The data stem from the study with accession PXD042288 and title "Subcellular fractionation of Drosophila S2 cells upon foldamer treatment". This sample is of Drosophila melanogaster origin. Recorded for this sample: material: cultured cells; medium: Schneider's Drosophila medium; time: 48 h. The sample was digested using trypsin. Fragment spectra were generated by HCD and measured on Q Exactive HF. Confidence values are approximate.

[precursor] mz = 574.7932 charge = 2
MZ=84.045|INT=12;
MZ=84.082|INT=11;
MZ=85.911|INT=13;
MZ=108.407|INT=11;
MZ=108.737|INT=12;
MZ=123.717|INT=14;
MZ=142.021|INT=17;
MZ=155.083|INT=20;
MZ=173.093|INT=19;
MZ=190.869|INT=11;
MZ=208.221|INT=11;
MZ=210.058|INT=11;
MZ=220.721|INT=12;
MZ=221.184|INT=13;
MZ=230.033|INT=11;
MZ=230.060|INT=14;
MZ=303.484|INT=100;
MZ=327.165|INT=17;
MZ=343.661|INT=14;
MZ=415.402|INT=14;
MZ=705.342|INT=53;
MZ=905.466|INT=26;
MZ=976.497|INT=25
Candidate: ATATVLSNDEK (0.90)
Formula: C47H81N13O20; Mass error: -0.2 ppm; Bonds covered: 3 of 10; From protein: Carboxylic ester hydrolase (alpha-Est10, A0A0B4K6L1); Residues: 309-319; Neutral mass: 1147.572 Da
Annotation:
705.342	y6
905.466	y8
976.497	y9
173.093	b2
155.083	b2-H2O
327.165	b4-H2O
84.045	imm. E-H2O
84.082	imm. K-NH3